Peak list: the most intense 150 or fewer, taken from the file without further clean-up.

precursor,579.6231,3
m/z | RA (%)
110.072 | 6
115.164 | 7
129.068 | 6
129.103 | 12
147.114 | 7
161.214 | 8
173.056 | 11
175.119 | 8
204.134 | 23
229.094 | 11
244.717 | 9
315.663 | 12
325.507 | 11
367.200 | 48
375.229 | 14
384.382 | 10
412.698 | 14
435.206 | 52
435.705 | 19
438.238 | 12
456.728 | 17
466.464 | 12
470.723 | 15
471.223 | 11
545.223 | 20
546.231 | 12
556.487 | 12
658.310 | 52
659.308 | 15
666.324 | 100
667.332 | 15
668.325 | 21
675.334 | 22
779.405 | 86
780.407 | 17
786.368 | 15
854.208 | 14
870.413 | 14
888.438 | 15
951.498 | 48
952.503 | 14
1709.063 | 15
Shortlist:
#1 N[Deamidated]GEKDIQTALNNAYGK 99%
Mods: deamidation on N1 | Elemental formula: C73H117N21O28 | Mass error: +5.6 ppm | Bond coverage: 10 of 15 | Neutral mass: 1735.847 Da | Residues whose order the peaks leave open: N1-G2, E3-D5, T8-A9
Labelled peaks: 147.11 (y1), 204.13 (y2), 367.20 (y3), 438.24 (y4), 666.32 (y6), 779.41 (y7), 951.50 (y9), 173.06 (b2), 545.22 (b5), 658.31 (b6), 786.37 (b7), 129.10 (y1-H2O), 435.21 (b8-H2O++), 470.72 (b9-H2O++), 229.09 (int NN), 435.71 (b8-H2O++ iso1), 471.22 (b9-H2O++ iso1), 546.23 (b5 iso1), 659.31 (b6 iso1), 667.33 (y6 iso1), 780.41 (y7 iso1), 952.50 (y9 iso1)

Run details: The material is from Homo sapiens. Proteolysis: trypsin. The fragmentation method was HCD.